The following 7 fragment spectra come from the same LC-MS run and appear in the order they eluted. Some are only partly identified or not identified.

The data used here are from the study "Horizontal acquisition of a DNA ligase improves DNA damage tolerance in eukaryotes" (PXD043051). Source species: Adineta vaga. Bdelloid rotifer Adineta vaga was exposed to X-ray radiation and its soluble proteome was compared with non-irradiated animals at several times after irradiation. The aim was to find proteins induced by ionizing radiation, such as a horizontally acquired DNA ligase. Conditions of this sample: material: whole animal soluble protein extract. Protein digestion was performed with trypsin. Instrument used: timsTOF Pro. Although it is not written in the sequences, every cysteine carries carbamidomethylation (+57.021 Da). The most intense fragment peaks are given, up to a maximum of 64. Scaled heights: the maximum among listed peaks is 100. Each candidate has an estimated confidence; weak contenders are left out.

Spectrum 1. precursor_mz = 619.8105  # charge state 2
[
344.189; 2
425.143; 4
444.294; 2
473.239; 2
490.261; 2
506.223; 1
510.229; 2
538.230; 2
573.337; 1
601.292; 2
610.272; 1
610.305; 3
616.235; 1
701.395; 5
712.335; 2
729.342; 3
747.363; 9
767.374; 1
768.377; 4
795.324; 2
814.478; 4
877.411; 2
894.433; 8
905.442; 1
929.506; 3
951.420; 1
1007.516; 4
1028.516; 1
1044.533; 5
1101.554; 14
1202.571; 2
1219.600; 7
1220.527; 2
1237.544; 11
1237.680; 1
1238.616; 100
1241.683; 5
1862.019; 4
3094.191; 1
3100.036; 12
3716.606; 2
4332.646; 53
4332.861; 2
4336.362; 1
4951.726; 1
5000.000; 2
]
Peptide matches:
1) HGDDIQEGVLR: probable, 90%
Precursor mass error: +1.1 ppm; Intensity explained: 48%; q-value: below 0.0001; Measured neutral mass: 1237.606 Da; Stretches of unproven order: G8-V9, L10-R11
Annotation: 425.143 is b4 | 444.294 is y4 | 510.229 is a5 | 538.230 is b5 | 573.337 is y5 | 701.395 is y6 | 795.324 is b7 | 814.478 is y7 | 929.506 is y8 | 951.420 is b9 | 1044.533 is y9 | 1101.554 is y10 | 1238.616 is parent

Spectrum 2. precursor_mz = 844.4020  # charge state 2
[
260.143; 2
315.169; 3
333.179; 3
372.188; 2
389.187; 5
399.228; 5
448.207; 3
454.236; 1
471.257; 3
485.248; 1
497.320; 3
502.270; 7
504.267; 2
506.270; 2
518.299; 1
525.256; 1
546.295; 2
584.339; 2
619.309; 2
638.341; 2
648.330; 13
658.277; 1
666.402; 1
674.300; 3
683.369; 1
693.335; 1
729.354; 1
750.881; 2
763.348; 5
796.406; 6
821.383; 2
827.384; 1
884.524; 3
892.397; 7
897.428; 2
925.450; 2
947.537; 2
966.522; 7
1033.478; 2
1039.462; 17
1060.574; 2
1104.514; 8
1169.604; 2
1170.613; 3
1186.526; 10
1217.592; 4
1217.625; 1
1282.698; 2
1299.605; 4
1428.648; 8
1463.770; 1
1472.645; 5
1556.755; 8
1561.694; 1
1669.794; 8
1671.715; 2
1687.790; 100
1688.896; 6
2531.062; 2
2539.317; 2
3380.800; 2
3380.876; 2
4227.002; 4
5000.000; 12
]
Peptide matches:
1) MKELFFEDSIDEGK: confident, 99%
Precursor mass error: +4.9 ppm; Intensity explained: 62%; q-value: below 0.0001; Measured neutral mass: 1686.789 Da; Stretches of unproven order: S9-I10, E12-K14
Annotation: 260.143 is b2 | 315.169 is y3-H2O | 333.179 is y3 | 389.187 is b3 | 448.207 is y4 | 485.248 is b4-NH3 | 502.270 is b4 | 518.299 is int(KELF) | 648.330 is y6 | 763.348 is y7 | 796.406 is b6 | 892.397 is y8 | 925.450 is b7 | 1039.462 is y9 | 1186.526 is y10 | 1299.605 is y11 | 1428.648 is y12 | 1556.755 is y13 | 1687.790 is parent

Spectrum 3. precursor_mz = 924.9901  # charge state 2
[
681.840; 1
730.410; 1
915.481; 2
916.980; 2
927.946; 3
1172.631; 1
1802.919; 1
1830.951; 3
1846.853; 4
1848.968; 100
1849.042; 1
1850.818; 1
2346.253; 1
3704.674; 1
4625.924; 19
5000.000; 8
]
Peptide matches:
1) RIESFCVQVNQILDK: possible, 60%
Measured neutral mass: 1847.966 Da
Annotation: 730.410 is y6 | 1848.968 is parent

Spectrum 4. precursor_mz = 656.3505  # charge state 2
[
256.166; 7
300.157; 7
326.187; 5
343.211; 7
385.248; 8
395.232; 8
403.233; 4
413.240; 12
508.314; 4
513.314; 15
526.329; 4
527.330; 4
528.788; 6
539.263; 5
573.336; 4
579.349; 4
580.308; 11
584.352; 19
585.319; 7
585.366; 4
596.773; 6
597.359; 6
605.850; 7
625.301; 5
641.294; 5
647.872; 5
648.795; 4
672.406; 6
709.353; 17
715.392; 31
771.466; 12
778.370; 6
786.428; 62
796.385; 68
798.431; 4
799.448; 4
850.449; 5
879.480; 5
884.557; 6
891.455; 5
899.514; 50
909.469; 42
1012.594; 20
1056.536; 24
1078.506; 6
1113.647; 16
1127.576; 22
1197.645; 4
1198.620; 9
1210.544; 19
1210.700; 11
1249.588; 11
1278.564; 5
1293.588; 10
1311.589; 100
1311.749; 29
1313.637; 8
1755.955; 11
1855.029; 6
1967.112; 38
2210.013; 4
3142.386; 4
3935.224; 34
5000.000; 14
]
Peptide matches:
1) LAAFISEYELR: confident, 99%
Precursor mass error: -0.5 ppm; Intensity explained: 24%; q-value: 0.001; Measured neutral mass: 1310.686 Da; Stretches of unproven order: Y8-R11
Annotation: 256.166 is b3 | 403.233 is b4 | 580.308 is y4 | 709.353 is y5 | 778.370 is y6-H2O | 796.385 is y6 | 891.455 is y7-H2O | 909.469 is y7 | 1056.536 is y8 | 1127.576 is y9 | 1198.620 is y10
Another precursor seems to contribute: TPTIIAMAGLPAR (2+), giving 300.157 is b3 | 343.211 is y3 | 413.240 is b4 | 513.314 is y5 | 526.329 is b5 | 584.352 is y6 | 597.359 is b6 | 715.392 is y7 | 786.428 is y8 | 899.514 is y9 | 1012.594 is y10 | 1113.647 is y11 | 1210.700 is y12

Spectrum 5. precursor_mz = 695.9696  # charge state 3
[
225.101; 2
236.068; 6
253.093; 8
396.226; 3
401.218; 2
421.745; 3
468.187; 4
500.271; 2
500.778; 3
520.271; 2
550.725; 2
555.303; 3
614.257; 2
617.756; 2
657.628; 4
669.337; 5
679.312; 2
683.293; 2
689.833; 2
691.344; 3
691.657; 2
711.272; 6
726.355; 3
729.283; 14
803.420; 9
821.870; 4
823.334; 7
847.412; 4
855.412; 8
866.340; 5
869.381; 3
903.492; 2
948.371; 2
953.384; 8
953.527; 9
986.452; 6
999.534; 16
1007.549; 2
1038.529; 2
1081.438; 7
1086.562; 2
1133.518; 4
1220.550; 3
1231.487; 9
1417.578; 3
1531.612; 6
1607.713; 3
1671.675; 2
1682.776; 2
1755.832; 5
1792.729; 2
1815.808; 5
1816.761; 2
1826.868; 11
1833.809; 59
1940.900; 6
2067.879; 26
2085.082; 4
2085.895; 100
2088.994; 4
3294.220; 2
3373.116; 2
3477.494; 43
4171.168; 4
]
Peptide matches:
1) DHPESYHSFMWNNFFK: confident, 99%
Precursor mass error: +1.5 ppm; Intensity explained: 57%; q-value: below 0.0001; Measured neutral mass: 2084.887 Da; Stretches of unproven order: P3-E4, S5-Y6, F15-K16
Annotation: 225.101 is a2 | 253.093 is b2 | 468.187 is b8-H2O++ | 550.725 is b9++ | 555.303 is y4 | 614.257 is int(PESYH) | 657.628 is y15+++ | 669.337 is y5 | 679.312 is y10++ | 711.272 is b6-H2O | 729.283 is b6 | 823.334 is b13++ | 855.412 is y6 | 866.340 is b7 | 953.384 is b8 | 986.452 is y7 | 1133.518 is y8 | 1220.550 is y9 | 1231.487 is b10 | 1417.578 is b11 | 1531.612 is b12 | 1607.713 is y12 | 1792.729 is b14 | 1815.808 is y14-H2O | 1816.761 is y14-NH3 | 1833.809 is y14 | 2085.895 is parent

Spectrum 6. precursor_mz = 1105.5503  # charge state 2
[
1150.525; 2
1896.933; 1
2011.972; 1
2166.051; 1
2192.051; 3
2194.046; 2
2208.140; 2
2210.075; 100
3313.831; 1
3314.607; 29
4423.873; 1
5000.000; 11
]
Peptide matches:
1) TPDVLFQAHSAALDMQFYR: possible, 60%
Measured neutral mass: 2209.086 Da
Annotation: 1896.933 is y16 | 2011.972 is y17 | 2210.075 is parent

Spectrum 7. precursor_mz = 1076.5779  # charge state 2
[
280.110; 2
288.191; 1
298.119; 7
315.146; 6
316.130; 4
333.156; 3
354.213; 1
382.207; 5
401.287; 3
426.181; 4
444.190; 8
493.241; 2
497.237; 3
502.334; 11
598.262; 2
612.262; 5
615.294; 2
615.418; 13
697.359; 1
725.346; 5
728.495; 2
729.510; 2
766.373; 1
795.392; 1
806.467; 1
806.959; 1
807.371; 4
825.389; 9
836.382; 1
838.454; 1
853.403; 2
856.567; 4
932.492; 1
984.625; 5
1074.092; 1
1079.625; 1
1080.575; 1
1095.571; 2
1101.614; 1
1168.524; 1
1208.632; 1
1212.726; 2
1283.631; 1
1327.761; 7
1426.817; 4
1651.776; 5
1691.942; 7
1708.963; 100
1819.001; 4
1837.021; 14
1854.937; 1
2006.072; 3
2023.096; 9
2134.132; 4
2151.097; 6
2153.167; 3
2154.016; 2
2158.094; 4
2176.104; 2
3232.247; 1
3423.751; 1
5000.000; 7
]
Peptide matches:
1) (ac)-SWQPGQVDDLQQILTLLR: confident, 99%
Precursor mass error: +4.1 ppm; Intensity explained: 77%; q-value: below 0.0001; Measured neutral mass: 2151.141 Da; Stretches of unproven order: D9-L10, L16-R18
Annotation: 298.119 is b2-H2O | 315.146 is int(WQ) | 316.130 is b2 | 382.207 is int(PGQV) | 401.287 is y3 | 426.181 is b3-H2O | 444.190 is b3 | 497.237 is int(PGQVD) | 502.334 is y4 | 598.262 is b5 | 612.262 is int(PGQVDD) | 615.418 is y5 | 728.495 is y6 | 806.467 is y14++ | 807.371 is b7-H2O | 825.389 is b7 | 856.567 is y7 | 984.625 is y8 | 1168.524 is b10 | 1212.726 is y10 | 1327.761 is y11 | 1426.817 is y12 | 1691.942 is y15-NH3 | 1708.963 is y15 | 1819.001 is y16-H2O | 1837.021 is y16 | 2006.072 is y17-NH3 | 2023.096 is y17